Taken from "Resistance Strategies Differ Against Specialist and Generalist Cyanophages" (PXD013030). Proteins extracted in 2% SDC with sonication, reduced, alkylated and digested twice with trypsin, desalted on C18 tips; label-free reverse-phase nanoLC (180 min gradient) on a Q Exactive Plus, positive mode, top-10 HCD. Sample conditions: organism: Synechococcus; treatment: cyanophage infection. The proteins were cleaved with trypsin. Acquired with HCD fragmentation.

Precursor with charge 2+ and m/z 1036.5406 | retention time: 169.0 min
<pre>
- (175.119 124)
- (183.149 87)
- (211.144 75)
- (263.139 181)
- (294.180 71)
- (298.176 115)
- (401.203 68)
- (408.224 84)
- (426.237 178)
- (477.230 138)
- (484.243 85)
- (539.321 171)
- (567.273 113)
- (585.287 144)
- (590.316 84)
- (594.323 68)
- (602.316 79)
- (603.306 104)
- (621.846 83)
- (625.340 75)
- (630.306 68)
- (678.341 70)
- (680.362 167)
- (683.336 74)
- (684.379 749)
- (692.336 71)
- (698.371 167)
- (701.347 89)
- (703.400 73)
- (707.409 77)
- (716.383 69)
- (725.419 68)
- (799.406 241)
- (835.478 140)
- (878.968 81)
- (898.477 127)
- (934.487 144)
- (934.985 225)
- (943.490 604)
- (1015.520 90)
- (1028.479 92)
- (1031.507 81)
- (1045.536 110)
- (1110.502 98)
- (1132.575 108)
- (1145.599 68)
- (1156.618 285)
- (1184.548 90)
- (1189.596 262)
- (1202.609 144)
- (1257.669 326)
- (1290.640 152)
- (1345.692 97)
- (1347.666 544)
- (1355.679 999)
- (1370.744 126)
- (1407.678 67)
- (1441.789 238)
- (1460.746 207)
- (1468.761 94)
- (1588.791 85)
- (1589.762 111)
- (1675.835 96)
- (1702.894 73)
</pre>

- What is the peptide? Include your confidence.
  1. SVPLSQLGTGSFVDPANGVAR - 99%

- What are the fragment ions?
  175.119 y1
684.379 y7
799.406 y8
898.477 y9
1045.536 y10
1132.575 y11
1189.596 y12
1290.640 y13
1347.666 y14
1460.746 y15
1675.835 y17
943.490 y19^2+
725.419 b7
934.487 y19-H2O^2+
934.985 y19-NH3^2+
594.323 b6-H2O
707.409 b7-H2O
183.149 internal PL-CO
211.144 internal PL
298.176 internal PLS
426.237 internal PLSQ
539.321 internal PLSQL

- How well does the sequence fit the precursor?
  Error -1.5 ppm vs. calculated m/z 1036.5422.